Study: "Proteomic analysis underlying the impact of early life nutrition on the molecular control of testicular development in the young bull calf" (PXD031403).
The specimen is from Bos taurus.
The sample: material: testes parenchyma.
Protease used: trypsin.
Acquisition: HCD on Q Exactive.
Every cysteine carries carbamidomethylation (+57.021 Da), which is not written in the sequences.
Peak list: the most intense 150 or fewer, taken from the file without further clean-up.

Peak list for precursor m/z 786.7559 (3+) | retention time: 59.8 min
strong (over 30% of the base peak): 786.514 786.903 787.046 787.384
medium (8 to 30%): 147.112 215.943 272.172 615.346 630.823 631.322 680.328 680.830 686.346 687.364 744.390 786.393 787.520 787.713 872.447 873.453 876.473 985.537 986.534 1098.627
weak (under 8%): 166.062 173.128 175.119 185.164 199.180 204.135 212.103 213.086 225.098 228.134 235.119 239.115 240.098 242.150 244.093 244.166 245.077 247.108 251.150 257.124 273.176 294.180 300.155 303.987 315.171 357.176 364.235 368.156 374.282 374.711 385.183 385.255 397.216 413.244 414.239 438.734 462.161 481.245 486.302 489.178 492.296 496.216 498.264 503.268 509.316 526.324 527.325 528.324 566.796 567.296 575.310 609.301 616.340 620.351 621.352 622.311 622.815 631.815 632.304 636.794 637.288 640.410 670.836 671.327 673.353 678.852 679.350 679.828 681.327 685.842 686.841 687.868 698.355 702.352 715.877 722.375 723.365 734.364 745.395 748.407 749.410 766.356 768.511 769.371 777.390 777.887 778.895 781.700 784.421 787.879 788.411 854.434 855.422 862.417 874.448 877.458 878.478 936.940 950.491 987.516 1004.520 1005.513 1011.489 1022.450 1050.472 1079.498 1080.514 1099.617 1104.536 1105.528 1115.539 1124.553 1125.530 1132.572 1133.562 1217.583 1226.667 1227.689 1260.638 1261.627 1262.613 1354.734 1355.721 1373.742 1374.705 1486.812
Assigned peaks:
175.119 y1 +R
272.172 y2 +P
385.255 y3 +L
486.302 y4 +T
615.346 y5 +E
744.390 y6 +E
872.447 y7 +Q
985.537 y8 +L
1098.627 y9 +L
1226.667 y10 +Q
1354.734 y11 +Q
251.150 b2 +IH
364.235 b3 +L
492.296 b4 +Q
620.351 b5 +Q
748.407 b6 +Q
374.711 b6(2+)
876.473 b7 +Q
438.734 b7(2+)
1004.520 b8 +Q
1132.572 b9 +Q
566.796 b9(2+)
1260.638 b10 +Q
630.823 b10(2+)
1373.742 b11 +L
687.364 b11(2+)
1486.812 b12 +L
987.516 b16(2+)
854.434 y7-H2O
855.422 y7-NH3
1115.539 b9-NH3
622.311 b10-NH3(2+)
678.852 b11-NH3(2+)
242.150 int(LQ)
257.124 int(QQ)
385.183 int(QQQ)
498.264 int(LQQQ)
273.176 y2 M+1
567.296 b9(2+) M+1
621.352 b5 M+1
622.815 b10-NH3(2+) M+1
631.322 b10(2+) M+1
679.350 b11-NH3(2+) M+1
687.868 b11(2+) M+1
745.395 y6 M+1
749.410 b6 M+1
873.453 y7 M+1
986.534 y8 M+1
Leading candidate: IHLQQQQQQQLLQEETLPR
Estimated confidence: 99%
Elemental formula: C101H168N32O33; Precursor mass error: +0.3 ppm; Explained intensity: 31%; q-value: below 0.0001; Protein match: LIM domain-containing protein 1 (LIMD1, G5E5X0); Location: 55-73; Protein's organism: Bos taurus; Observed mass: 2357.246 Da; Stretches of unproven order: I1-H2